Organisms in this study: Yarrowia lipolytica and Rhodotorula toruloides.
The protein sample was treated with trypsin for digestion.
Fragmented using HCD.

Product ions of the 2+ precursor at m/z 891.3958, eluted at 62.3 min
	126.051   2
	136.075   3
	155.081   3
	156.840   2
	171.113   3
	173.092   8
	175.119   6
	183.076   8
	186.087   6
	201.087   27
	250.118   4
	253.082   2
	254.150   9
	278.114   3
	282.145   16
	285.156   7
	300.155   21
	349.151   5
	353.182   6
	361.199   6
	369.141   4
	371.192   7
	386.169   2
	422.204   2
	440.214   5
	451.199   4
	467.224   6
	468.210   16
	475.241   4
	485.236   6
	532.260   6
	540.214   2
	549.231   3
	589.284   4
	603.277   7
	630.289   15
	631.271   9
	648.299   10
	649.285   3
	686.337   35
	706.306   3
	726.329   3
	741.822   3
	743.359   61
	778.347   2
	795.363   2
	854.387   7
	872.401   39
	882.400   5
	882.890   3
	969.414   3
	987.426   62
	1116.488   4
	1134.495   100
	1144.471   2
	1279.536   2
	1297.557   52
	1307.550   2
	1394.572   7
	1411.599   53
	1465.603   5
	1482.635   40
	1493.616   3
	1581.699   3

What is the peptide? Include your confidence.
EAVANYFDEGPGGNWR
P(correct): 99%
Competing matches: nothing close

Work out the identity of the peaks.
136.075 imm Y; 155.081 int. GP; 171.113 int. AV; 173.092 a2; 175.119 y1; 183.076 b2-H2O; 186.087 int. AN; 201.087 b2; 250.118 int. NY-CO; 278.114 int. NY; 282.145 b3-H2O; 285.156 int. VAN; 300.155 b3; 349.151 int. ANY; 353.182 b4-H2O; 361.199 y2; 371.192 b4; 467.224 b5-H2O; 468.210 b5-NH3; 475.241 y3; 485.236 b5; 532.260 y4; 589.284 y5; 630.289 b6-H2O; 631.271 b6-NH3; 648.299 b6; 649.285 y11 2+; 686.337 y6; 706.306 y12 2+; 726.329 y7-NH3; 741.822 y13 2+; 743.359 y7; 778.347 b7-NH3; 795.363 b7; 854.387 y8-H2O; 872.401 y8; 882.400 p-H2O 2+; 882.890 p-NH3 2+; 969.414 y9-H2O; 987.426 y9; 1116.488 y10-H2O; 1134.495 y10; 1279.536 y11-H2O; 1297.557 y11; 1307.550 b13; 1394.572 y12-NH3; 1411.599 y12; 1465.603 y13-NH3; 1482.635 y13; 1581.699 y14